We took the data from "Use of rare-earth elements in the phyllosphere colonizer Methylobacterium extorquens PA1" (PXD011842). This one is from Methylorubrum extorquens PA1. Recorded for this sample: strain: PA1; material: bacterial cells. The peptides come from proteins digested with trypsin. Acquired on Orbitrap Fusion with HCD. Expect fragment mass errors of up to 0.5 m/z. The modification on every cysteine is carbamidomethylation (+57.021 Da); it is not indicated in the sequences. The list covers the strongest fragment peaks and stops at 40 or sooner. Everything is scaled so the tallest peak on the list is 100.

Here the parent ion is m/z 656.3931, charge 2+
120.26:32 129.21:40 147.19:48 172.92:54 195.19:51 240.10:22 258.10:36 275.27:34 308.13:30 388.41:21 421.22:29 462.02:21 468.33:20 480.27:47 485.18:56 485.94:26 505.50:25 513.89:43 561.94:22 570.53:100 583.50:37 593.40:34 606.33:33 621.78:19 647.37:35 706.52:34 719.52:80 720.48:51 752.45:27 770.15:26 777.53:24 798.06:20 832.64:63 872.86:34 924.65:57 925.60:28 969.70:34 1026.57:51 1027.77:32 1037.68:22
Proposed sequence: TAIGHILAFLQK, secure
Modifications: none; Chemical formula: C62H102N16O15; Calculated mass: 1310.7711 Da; Precursor mass error: +0.4 ppm; Intensity explained: 60%; Bond coverage: 10 of 11; Order taken from the database: T1-A2
Labelled peaks: {"imm(F)": 120.26, "y(1)-H2O": 129.21, "y(1)": 147.19, "y(2)": 275.27, "y(3)": 388.41, "b(5)": 480.27, "y(9)^2+": 513.89, "y(10)^2+": 570.53, "b(11)^2+": 583.50, "b(6)": 593.40, "y(5) or y(11)^2+": 606.33, "precursor-H2O^2+": 647.37, "b(7)": 706.52, "y(6)": 719.52, "b(8)": 777.53, "y(7)": 832.64, "b(9)": 924.65, "b(9) isotope": 925.60, "y(8)": 969.70, "y(9)": 1026.57, "b(10)": 1037.68}